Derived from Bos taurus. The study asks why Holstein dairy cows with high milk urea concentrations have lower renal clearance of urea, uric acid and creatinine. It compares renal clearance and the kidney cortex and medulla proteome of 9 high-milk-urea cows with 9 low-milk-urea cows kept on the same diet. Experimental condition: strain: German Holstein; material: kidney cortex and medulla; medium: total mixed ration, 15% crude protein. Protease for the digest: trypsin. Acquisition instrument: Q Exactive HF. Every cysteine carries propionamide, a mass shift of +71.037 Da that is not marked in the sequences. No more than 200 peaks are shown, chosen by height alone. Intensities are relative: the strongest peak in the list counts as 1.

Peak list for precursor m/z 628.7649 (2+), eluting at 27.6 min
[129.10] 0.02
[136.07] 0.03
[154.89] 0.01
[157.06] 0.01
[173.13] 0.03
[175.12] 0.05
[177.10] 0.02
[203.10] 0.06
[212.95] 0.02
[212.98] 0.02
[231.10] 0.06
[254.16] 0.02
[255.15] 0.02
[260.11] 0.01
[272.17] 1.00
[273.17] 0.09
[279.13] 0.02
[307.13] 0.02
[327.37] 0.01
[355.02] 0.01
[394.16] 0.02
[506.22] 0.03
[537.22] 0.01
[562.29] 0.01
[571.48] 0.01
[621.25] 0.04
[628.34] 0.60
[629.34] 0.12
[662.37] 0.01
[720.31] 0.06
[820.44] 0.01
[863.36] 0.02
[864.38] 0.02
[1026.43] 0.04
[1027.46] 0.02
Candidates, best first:
1) TEYE(me)VDSEDR - fairly confident
Molecular formula: C51H77N13O24
Precursor error: -4.1 ppm
Share of listed intensity explained: 16%
Cleavages seen: 6 of 9
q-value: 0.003
Protein's organism: Bos taurus
Residues whose order the peaks leave open: T1-E2, S7-D9
Peak assignments: 136.07 -> imm Y; 175.12 -> y1; 203.10 -> a2; 231.10 -> b2; 394.16 -> b3; 506.22 -> y4; 537.22 -> b4; 621.25 -> y5; 720.31 -> y6; 1026.43 -> y8